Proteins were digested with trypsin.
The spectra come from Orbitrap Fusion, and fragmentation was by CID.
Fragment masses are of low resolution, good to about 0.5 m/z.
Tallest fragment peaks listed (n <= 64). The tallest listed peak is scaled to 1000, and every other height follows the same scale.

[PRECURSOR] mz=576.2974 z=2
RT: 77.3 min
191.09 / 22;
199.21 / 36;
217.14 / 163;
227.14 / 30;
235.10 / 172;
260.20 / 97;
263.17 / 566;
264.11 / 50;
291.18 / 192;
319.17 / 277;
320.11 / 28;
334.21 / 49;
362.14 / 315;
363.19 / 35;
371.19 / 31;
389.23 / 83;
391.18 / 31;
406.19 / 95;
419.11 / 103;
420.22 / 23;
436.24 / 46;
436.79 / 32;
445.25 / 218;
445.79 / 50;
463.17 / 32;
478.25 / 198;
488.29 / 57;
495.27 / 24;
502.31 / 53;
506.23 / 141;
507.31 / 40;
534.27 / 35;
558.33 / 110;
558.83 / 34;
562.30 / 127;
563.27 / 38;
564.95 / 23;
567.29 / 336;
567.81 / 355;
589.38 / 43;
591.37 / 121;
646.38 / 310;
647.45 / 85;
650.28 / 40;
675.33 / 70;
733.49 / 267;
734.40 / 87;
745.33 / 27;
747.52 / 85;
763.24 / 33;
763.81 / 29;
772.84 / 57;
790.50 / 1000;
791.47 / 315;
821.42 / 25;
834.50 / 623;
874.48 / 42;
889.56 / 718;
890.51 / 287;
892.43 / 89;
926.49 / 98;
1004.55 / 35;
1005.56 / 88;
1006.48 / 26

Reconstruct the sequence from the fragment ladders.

The precursor ion (m/z 576.2974, charge 2+) has a neutral mass of 1150.580 Da.

The y series goes from the C-terminus, and its starting value is water plus a proton (19.018):
y2 260.20: +241.18 = a gap that may be K/Q + L/I (this step gives no order)
y3 389.23: +129.03 = E
y4 502.31: +113.08 = L/I
y5 589.38: +87.07 = S
y6 646.38: +57.00 = G
y7 733.49: +87.11 = S
y8 790.50: +57.01 = G
y9 889.56: +99.06 = V
y10 1004.55: +114.99 = D
Interval from the last y ion to the full peptide (MH+): 147.04 = F

b ladder (N-terminus first), start = proton (1.007):
b2 263.17: +262.16 = a gap that may be D + F, or D + M(+15.99), or M + M, or V + Y (this step gives no order)
b3 362.14: +98.97 = V
b4 419.11: +56.97 = G
b5 506.23: +87.12 = S
b7 650.28: +144.05 = a gap that may be G + S (this step gives no order)
b8 763.24: +112.96 = L/I
b9 892.43: +129.19 = E
b10 1005.56: +113.13 = L/I
From the final b ion to the full peptide (MH+, water subtracted): 128.02 = K/Q

The peptide assignment is FDVGSGSIELK, for which the calculated mass is 1150.587 Da. The steps do not tell L from I or K from Q, so the letters chosen there are not shown by the ladders.

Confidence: very high, 99%
Fragment ions: 235.10 = a2, 260.20 = y2, 263.17 = b2, 334.21 = a3, 362.14 = b3, 363.19 = b3 M+1, 371.19 = y3-H2O, 389.23 = y3, 391.18 = a4, 419.11 = b4, 420.22 = b4 M+1, 445.25 = y9(2+), 478.25 = a5, 488.29 = b5-H2O, 502.31 = y4, 506.23 = b5, 507.31 = b5 M+1, 567.29 = prec-H2O(2+), 589.38 = y5, 646.38 = y6, 647.45 = y6 M+1, 650.28 = b7, 733.49 = y7, 734.40 = y7 M+1, 745.33 = b8-H2O, 763.24 = b8, 790.50 = y8, 791.47 = y8 M+1, 874.48 = b9-H2O, 889.56 = y9, 890.51 = y9 M+1, 892.43 = b9, 1004.55 = y10, 1005.56 = b10, 1006.48 = b10 M+1